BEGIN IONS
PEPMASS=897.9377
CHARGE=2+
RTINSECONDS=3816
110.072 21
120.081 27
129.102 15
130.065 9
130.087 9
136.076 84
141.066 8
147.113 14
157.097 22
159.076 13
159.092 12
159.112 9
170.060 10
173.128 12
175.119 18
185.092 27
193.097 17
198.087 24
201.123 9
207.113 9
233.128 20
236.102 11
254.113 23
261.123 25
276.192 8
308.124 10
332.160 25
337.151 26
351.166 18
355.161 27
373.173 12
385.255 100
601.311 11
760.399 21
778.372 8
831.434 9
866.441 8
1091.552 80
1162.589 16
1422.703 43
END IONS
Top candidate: SPSTPYAPYAPYDPLR (99%)
Modified residues: none; Explained intensity: 63%; Neutral mass: 1793.861 Da; Specificity: one end was not made by the enzyme
Peak assignments:
| m/z | ion |
|---|---|
| 136.076 | imm Y |
| 157.097 | a2 |
| 175.119 | y1 |
| 185.092 | b2 |
| 233.128 | int. PY-CO |
| 254.113 | b3-H2O |
| 261.123 | int. PY |
| 332.160 | int. PYA |
| 355.161 | b4-H2O |
| 373.173 | b4 |
| 385.255 | y3 |
| 760.399 | y6 |
| 831.434 | y7 |
| 1091.552 | y9 |
| 1162.589 | y10 |
| 1422.703 | y12 |

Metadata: The sample was obtained from Drosophila melanogaster. Enzyme: trypsin. Fragmentation was carried out by HCD, with Q Exactive as the instrument.